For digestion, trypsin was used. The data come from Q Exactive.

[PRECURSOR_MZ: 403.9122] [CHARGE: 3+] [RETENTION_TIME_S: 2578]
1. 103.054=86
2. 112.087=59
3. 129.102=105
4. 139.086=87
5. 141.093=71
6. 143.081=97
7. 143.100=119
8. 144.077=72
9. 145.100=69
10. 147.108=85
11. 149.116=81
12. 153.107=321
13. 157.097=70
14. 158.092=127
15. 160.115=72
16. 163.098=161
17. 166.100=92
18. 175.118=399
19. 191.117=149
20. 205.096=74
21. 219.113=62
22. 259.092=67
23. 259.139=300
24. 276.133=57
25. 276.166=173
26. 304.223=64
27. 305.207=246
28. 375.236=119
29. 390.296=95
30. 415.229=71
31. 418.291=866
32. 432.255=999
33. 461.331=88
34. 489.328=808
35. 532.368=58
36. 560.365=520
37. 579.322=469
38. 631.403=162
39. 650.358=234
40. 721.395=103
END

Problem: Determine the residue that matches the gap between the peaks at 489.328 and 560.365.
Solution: Here the gap is 71.037, a match for alanine (A) with its residue mass of 71.037.

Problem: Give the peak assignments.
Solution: 175.118 y1, 432.255 y4, 579.322 y5, 650.358 y6, 721.395 y7, 418.291 b1, 489.328 b2, 560.365 b3, 631.403 b4, 158.092 y1-NH3, 415.229 y4-NH3, 390.296 a1, 461.331 a2, 532.368 a3, 143.081 int. AA, 191.117 int. AF-CO, 219.113 int. AF, 112.087 Imm-R-NH3

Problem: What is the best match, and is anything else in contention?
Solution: [+304.2054]-LAAAFAVSR
ID confidence: secure, 99%
Close rivals: none in contention

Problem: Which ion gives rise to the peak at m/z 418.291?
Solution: The peak at m/z 418.291 is assigned to b1, which represents the first residue (L), charge 1+.